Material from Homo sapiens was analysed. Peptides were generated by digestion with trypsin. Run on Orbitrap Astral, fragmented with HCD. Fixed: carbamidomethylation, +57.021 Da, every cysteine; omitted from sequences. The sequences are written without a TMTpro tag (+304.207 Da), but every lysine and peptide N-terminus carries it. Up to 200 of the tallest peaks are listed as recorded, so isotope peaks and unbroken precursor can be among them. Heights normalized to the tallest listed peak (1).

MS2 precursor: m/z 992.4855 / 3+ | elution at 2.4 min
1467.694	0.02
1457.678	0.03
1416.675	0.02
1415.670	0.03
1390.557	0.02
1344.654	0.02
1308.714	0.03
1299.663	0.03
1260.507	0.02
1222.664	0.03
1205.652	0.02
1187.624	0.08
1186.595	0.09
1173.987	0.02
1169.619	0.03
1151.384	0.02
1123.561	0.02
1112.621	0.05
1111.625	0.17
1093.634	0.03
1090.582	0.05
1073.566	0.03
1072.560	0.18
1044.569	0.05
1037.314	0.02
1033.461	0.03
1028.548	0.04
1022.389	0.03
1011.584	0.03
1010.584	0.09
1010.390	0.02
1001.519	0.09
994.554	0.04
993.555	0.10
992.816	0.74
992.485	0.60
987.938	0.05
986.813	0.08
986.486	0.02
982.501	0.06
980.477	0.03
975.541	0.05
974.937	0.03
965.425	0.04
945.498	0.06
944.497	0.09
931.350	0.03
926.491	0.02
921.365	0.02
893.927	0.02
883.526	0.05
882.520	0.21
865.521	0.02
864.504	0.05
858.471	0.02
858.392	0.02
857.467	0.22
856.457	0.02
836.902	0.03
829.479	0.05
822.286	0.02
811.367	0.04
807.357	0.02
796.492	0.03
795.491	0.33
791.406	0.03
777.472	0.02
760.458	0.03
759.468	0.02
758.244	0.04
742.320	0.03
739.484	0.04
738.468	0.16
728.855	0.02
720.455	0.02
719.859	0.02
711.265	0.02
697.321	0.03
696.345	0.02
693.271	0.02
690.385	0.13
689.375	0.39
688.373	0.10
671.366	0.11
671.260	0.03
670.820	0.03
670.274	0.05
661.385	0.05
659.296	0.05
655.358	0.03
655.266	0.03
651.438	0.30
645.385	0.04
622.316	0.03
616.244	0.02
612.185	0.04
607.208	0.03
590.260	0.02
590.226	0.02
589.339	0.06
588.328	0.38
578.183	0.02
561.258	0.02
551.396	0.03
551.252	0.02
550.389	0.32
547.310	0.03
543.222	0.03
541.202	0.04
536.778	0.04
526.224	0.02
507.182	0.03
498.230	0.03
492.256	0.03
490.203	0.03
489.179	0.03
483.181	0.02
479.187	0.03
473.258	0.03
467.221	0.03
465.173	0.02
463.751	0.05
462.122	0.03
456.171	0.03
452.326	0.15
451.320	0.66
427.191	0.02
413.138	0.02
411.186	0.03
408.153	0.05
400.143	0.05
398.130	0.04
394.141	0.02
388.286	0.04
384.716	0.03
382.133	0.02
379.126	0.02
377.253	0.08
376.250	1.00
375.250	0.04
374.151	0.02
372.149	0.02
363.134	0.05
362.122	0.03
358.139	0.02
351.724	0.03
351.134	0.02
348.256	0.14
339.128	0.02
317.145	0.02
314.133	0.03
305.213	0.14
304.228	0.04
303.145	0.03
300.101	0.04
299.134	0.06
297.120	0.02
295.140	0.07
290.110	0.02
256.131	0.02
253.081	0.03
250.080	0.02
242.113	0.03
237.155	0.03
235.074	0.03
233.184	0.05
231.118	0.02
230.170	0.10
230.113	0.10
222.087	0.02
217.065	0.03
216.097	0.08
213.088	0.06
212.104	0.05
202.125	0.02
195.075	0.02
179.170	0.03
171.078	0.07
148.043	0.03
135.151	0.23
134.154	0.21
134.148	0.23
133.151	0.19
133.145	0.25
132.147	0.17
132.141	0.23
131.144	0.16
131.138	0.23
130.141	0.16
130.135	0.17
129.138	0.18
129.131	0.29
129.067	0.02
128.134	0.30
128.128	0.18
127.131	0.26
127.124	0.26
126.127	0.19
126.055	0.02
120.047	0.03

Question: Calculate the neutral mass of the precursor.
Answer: 2974.435 Da, i.e. (m/z − 1.00728) × 3.

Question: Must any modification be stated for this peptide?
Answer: Yes - deamidation on N3 and oxidation on M15.

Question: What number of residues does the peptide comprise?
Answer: Residue count: 25.

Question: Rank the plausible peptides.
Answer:
- APN[+0.9840]TPASGANGDGSM[+15.9949]SQTQSGSTVK, probability 0.98

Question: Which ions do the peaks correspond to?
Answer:
- 126.127: reporter ion
- 127.124: reporter ion
- 127.131: reporter ion
- 128.128: reporter ion
- 128.134: reporter ion
- 129.067: internal GA
- 129.131: reporter ion
- 129.138: reporter ion
- 130.135: reporter ion
- 130.141: reporter ion
- 131.138: reporter ion
- 131.144: reporter ion
- 132.141: reporter ion
- 132.147: reporter ion
- 133.145: reporter ion
- 133.151: reporter ion
- 134.148: reporter ion
- 134.154: reporter ion
- 135.151: reporter ion
- 212.104: internal QT-18
- 213.088: internal PN[+0.9840]
- 216.097: internal SQ
- 217.065: internal SM[+15.9949]-18
- 230.113: internal QT
- 231.118: internal QT iso1
- 235.074: internal SM[+15.9949]
- 299.134: internal SQT-18
- 305.213: whole tag
- 314.133: internal PN[+0.9840]T
- 317.145: internal SQT
- 348.256: a1
- 363.134: internal M[+15.9949]SQ
- 376.250: b1
- 377.253: b1 iso1
- 379.126: internal GSM[+15.9949]S
- 411.186: internal PN[+0.9840]TP
- 451.320: y1
- 452.326: y1 iso1
- 498.230: internal PASGAN
- 547.310: y8-18^2+
- 550.389: y2
- 551.396: y2 iso1
- 588.328: b3
- 651.438: y3
- 655.358: y10-17^2+
- 661.385: a4
- 671.366: b4-18
- 689.375: b4
- 720.455: y4-18
- 728.855: y11-17^2+
- 738.468: y4
- 777.472: y5-18
- 795.491: y5
- 796.492: y5 iso1
- 857.467: b6
- 858.392: y14-17^2+
- 858.471: b6 iso1
- 864.504: y6-18
- 882.520: y6
- 883.526: y6 iso1
- 926.491: b7-18
- 944.497: b7
- 945.498: b7 iso1
- 986.486: precursor-18^3+
- 986.813: precursor-17^3+
- 992.485: precursor^3+
- 992.816: precursor^3+ iso1
- 1001.519: b8
- 1010.584: y7
- 1011.584: y7 iso1
- 1044.569: a9
- 1072.560: b9
- 1073.566: b9 iso1
- 1111.625: y8
- 1112.621: y8 iso1
- 1186.595: b10
- 1222.664: y9-17
- 1308.714: y10-18
- 1415.670: b13
- 1416.675: b13 iso1

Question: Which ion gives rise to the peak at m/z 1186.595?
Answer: It is b10 at m/z 1186.595: the first 10 residues (APNTPASGAN), charge 1+.